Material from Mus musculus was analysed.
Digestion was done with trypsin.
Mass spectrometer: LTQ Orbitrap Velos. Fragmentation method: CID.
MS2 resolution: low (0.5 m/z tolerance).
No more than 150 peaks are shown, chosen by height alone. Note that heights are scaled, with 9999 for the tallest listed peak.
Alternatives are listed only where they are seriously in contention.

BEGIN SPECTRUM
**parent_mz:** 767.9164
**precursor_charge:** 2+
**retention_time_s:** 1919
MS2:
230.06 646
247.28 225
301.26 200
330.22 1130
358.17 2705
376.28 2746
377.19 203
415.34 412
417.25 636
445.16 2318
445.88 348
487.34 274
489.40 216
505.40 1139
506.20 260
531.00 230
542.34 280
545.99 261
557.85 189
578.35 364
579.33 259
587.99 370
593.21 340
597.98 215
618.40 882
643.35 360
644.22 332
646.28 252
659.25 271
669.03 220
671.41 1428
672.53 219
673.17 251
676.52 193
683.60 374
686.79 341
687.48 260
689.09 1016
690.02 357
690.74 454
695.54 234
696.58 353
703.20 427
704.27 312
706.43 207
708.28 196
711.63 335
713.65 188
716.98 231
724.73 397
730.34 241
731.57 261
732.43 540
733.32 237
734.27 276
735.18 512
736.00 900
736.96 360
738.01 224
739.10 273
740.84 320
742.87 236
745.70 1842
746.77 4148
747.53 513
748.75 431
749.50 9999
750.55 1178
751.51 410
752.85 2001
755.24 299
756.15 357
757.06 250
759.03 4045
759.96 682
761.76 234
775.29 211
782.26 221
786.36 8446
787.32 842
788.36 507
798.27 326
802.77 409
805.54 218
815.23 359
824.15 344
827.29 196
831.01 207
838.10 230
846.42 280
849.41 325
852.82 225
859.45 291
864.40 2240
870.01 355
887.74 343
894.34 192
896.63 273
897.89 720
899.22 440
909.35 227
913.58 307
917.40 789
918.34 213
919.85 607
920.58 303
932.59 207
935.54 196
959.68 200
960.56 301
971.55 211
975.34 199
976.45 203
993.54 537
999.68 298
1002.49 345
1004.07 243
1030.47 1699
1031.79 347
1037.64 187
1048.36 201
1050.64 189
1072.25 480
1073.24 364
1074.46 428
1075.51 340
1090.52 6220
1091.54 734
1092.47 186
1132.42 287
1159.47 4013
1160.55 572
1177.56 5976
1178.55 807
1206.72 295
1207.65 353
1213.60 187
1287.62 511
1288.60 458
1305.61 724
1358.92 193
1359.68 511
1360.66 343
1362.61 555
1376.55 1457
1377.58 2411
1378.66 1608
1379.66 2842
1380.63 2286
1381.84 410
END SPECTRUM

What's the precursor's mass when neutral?
It is 1533.818 Da, since (m/z − 1.00728) × 2 gives that value.

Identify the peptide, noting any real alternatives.
[+229.1629]-QSPEDMLEK[+229.1629] - 99%

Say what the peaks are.
a1 (330.22), b1 (358.17), y1 (376.28), y1 M+1 (377.19), a2 (417.25), b2 (445.16), y2 (505.40), b3 (542.34), y3 (618.40), b4 (671.41), b4 M+1 (672.53), y4 (749.50), y4 M+1 (750.55), precursor-H2O++ (759.03), b5 (786.36), b5 M+1 (787.32), y5-H2O (846.42), y5 (864.40), b6 (917.40), b6 M+1 (918.34), y6-NH3 (976.45), y6 (993.54), b7 (1030.47), y7 (1090.52), y7 M+1 (1091.54), b8 (1159.47), y8 (1177.56), y8 M+1 (1178.55)

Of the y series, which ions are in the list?
y1, y2, y3, y4, y5, y6, y7 and y8.

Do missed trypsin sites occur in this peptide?
Count: 0.

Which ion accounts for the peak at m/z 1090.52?
The peak at m/z 1090.52 belongs to y7, i.e. the last 7 residues (PEDMLEK), charge 1+.